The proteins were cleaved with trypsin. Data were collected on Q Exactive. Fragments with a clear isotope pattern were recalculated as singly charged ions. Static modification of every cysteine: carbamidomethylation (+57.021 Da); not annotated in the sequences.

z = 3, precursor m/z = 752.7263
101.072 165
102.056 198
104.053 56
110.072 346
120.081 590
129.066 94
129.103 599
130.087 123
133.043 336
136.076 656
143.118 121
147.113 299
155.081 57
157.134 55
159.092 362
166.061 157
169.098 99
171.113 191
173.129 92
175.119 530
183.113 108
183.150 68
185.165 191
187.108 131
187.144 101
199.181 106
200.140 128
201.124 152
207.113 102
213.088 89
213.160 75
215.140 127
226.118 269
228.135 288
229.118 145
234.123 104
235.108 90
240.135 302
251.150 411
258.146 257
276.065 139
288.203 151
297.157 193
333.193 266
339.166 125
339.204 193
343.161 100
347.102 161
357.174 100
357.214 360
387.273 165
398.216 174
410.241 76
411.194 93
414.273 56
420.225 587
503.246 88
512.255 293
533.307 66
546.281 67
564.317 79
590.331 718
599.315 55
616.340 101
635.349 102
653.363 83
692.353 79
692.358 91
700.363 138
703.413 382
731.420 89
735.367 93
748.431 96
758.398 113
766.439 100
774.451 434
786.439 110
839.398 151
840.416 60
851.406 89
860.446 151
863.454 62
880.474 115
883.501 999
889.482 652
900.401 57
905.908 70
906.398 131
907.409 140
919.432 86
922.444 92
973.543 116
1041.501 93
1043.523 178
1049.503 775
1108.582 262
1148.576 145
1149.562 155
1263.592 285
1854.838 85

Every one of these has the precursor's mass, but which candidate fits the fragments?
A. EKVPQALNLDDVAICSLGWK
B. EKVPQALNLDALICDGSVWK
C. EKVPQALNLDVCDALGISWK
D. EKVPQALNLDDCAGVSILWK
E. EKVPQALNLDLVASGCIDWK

C.

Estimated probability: 99%
Assignments:
y1	147.11
y2	333.19
y3	420.23
y4	533.31
y5	590.33
y6	703.41
y7	774.45
y8	889.48
y9	1049.50
y10	1148.58
y11	1263.59
b2	258.15
b3	357.21
b6	653.36
b7	766.44
b8	880.47
b10	1108.58
y1-H2O	129.10
y1-NH3	130.09
b2-H2O	240.14
b3-H2O	339.20
b5-H2O	564.32
b6-H2O	635.35
b7-H2O	748.43
b8-NH3	863.45
b10-NH3 2+	546.28
a1	102.06
int PQA	297.16
int NLD	343.16
int CDA	347.10
int DALG	357.17
int PQAL	410.24
imm Q	101.07
imm C(cam)	133.04
imm W	159.09